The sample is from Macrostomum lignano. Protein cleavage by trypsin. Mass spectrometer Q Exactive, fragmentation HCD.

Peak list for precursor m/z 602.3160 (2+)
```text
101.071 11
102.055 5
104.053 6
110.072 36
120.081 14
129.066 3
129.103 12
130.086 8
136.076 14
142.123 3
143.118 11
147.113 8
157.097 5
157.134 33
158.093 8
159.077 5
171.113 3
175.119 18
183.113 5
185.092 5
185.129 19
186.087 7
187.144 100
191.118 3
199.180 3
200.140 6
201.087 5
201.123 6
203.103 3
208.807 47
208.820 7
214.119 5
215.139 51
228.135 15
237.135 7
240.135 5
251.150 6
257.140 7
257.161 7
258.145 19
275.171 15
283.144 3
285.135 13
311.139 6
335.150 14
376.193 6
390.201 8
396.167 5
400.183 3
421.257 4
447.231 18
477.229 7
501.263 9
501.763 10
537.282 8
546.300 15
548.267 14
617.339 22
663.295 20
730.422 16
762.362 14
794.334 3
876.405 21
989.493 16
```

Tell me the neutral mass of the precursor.
1202.617 Da, which is the difference m/z − 1.00728 multiplied by 2.

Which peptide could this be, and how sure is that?
TLINVN[+0.9840]ASDQK
Confidence: 99%

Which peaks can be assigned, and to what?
{"imm(Q)": 101.071, "y1-H2O+": 129.103, "y1-NH3+": 130.086, "y1+": 147.113, "a2+": 187.144, "b2+": 215.139, "y2-H2O+": 257.161, "y2-NH3+": 258.145, "y2+": 275.171, "y3+": 390.201, "internal NVN[+0.9840]A": 400.183, "y4+": 477.229, "y5+": 548.267, "y6+": 663.295, "y7+": 762.362, "y8+": 876.405, "y9+": 989.493}

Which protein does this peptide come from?
Sodium/potassium-transporting ATPase subunit beta (A0A1I8GX12), residues 97 to 107 (other genes whose proteins hold it: 2).

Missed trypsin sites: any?
None were missed.